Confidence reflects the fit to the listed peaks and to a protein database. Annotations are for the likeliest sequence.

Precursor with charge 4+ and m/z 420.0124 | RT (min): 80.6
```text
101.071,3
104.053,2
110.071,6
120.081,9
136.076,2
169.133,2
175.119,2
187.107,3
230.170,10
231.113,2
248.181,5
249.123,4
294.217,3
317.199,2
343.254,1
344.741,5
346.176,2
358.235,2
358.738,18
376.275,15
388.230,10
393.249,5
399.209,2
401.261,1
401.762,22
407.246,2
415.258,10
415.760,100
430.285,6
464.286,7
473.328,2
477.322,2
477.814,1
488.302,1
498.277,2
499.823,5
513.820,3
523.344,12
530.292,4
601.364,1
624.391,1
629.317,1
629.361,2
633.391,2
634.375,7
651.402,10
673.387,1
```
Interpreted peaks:
ion	m/z
y1	376.275
y2	523.344
y3	651.402
b1++	294.217
b2++	358.738
b3++	415.760
b4++	464.286
b5++	513.820
y3-H2O	633.391
y3-NH3	634.375
b3-NH3++	407.246
immonium Q	101.071
immonium F	120.081
intact tag	230.170
Peptide: (tmt)-K(tmt)ENPVQFK(tmt) [confident, 99%]
Elemental formula: C69[13C]12H132N15[15N]3O19 | Calculated mass: 1676.0230 Da | Error: -1.5 ppm | Share of listed intensity explained: 62% | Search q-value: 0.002 | Organism: Mus musculus | Order not shown by the fragments: none

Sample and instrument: The sample material stems from Mus musculus. Experimental condition: material: primary lung fibroblasts; tmt channels: control, hypoosmotic, hyperosmotic, low temperature, high temperature (duplicates) mixed in one run. The digest was prepared with trypsin. The fragmentation method was HCD, and the measurements were made on Q Exactive.